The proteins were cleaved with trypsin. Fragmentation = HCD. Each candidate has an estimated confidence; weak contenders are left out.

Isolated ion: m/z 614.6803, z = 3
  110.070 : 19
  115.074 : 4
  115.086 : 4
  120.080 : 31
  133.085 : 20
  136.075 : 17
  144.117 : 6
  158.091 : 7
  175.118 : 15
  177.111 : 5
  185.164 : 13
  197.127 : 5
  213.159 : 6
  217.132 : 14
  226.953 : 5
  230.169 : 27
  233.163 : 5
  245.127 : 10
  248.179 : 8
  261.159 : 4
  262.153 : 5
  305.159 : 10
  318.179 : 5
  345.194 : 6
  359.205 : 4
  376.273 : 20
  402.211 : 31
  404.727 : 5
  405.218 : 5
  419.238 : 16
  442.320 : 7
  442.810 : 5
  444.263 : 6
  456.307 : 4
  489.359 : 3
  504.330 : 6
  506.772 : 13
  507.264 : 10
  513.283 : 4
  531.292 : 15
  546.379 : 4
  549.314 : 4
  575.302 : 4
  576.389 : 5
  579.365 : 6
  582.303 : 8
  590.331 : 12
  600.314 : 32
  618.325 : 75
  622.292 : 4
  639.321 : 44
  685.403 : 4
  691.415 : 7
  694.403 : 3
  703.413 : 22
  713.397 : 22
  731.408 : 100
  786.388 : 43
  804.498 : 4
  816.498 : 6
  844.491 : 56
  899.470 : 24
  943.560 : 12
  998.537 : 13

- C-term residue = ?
  Residue: arginine (R).

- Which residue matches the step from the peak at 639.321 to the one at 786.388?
  The gap comes to 147.067. The residue that fits is phenylalanine (F), residue mass 147.068.

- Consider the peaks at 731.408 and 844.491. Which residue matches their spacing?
  With a residue mass of 113.084, leucine or isoleucine (L/I) matches the gap of 113.083.

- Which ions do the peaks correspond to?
  y1 +R at 175.12, y3 +PF at 419.24, y4 +Y at 582.30, y5 +G at 639.32, y6 +F at 786.39, y7 +L at 899.47, y8 +V at 998.54, b1 +(+229.16)-D at 345.19, b2 +V at 444.26, b3 +S at 531.29, b4 +S at 618.33, b5 +I at 731.41, b6 +I at 844.49, b7 +V at 943.56, y1-NH3 at 158.09, y2-NH3 at 305.16, y3-NH3 at 402.21, y5-NH3 at 622.29, b3-H2O at 513.28, b4-H2O at 600.31, b5-H2O at 713.40, a4 at 590.33, a5 at 703.41, a6 at 816.50, int(IV-CO) at 185.16, int(IV) at 213.16, int(PF-CO) at 217.13, int(LF-CO) at 233.16, int(PF) at 245.13, int(LF) at 261.16, int(LFG) at 318.18, immonium F at 120.08, immonium Y at 136.08, cleaved tag at 230.17

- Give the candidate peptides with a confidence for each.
  1. (+229.16)-DVSSIIVLFGYPFR (99%)

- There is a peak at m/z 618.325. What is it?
  The ion b4 accounts for m/z 618.325: the first 4 residues (DVSS), charge 1+.

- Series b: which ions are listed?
  b1, b2, b3, b4, b5, b6 and b7.